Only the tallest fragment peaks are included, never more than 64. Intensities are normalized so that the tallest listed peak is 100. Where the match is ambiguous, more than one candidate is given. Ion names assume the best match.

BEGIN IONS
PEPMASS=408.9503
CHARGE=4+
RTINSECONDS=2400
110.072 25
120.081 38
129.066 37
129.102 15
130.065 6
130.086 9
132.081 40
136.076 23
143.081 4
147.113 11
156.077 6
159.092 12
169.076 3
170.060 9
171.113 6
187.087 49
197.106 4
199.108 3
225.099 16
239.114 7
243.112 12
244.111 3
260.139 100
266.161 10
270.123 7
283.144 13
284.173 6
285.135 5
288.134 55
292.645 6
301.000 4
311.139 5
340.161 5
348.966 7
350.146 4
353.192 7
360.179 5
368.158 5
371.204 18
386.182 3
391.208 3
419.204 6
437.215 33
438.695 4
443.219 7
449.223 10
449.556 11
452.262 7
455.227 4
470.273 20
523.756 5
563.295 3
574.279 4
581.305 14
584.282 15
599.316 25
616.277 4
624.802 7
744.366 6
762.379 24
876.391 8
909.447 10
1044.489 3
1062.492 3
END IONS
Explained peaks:
- y1, 147.113
- y2, 284.173
- y3, 371.204
- y4, 470.273
- y5, 599.316
- y6, 762.379
- y7, 909.447
- y7²⁺, 455.227
- y8²⁺, 523.756
- y9²⁺, 574.279
- y10²⁺, 624.802
- y11³⁺, 449.223
- b2, 288.134
- y1-H2O, 129.102
- y1-NH3, 130.086
- y2-H2O, 266.161
- y3-H2O, 353.192
- y4-H2O, 452.262
- y5-H2O, 581.305
- y6-H2O, 744.366
- b2-H2O, 270.123
- a2, 260.139
- internal-PT-CO, 171.113
- internal-PT, 199.108
- internal-SH, 225.099
- internal-TH, 239.114
- internal-FY-CO, 283.144
- internal-HF, 285.135
- internal-FY, 311.139
- internal-TTH, 340.161
- internal-THF, 386.182
- internal-PTTH, 437.215
- internal-PTTHF, 584.282
- imm(H), 110.072
- imm(F), 120.081
- imm(Y), 136.076
- imm(W), 159.092
- y11³⁺ 13C, 449.556
Peptide matches:
1. TWPTTHFYEVSHK, 98%
Chemical formula: C77H105N19O21 | Calculated mass: 1631.7732 Da | Error: -0.7 ppm | Cleavages seen: 11 of 12 | Protein match: Cyclin-dependent kinase 2-interacting protein (CINP, Q9BW66) | Residues: 139-151 | Organism: Homo sapiens | Order not shown by the fragments: T1-W2

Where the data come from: The sample was taken from Homo sapiens. Peptide fragmentation: HCD.